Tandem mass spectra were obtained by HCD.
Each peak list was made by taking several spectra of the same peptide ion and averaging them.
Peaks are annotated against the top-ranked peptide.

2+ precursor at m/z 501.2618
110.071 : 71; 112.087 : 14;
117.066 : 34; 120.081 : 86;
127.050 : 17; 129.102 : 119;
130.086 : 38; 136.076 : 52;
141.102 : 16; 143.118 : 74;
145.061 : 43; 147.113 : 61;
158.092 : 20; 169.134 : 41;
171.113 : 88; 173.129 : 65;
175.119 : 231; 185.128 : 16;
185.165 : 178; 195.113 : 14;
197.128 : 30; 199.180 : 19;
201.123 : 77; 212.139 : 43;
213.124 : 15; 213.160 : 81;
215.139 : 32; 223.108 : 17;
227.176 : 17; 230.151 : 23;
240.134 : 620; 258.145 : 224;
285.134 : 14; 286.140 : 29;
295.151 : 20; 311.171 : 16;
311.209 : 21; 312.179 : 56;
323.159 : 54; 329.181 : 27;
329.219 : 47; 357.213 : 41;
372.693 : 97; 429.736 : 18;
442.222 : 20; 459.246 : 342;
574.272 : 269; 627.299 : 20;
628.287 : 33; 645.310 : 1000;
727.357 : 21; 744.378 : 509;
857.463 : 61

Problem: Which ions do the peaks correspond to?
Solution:
* 175.119 = y1
* 312.179 = y2
* 459.246 = y3
* 574.272 = y4
* 645.310 = y5
* 323.159 = y5^2
* 744.378 = y6
* 372.693 = y6^2
* 857.463 = y7
* 145.061 = b2
* 258.145 = b3
* 357.213 = b4
* 158.092 = y1-NH3
* 295.151 = y2-NH3
* 442.222 = y3-NH3
* 627.299 = y5-H2O
* 628.287 = y5-NH3
* 727.357 = y6-NH3
* 127.050 = b2-H2O
* 240.134 = b3-H2O
* 117.066 = a2
* 230.151 = a3
* 329.219 = a4
* 143.118 = internal-VA-CO
* 171.113 = internal-VA
* 173.129 = internal-SL-CO
* 185.165 = internal-LV-CO
* 201.123 = internal-SL
* 213.160 = internal-LV
* 285.134 = internal-FH
* 286.140 = internal-VAD
* 110.071 = immonium H
* 112.087 = immonium R-NH3
* 120.081 = immonium F

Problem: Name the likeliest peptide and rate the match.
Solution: GSLVADFHR (firm)

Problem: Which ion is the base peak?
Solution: That's y5 at m/z 645.310, in other words the last 5 residues (ADFHR), charge 1+.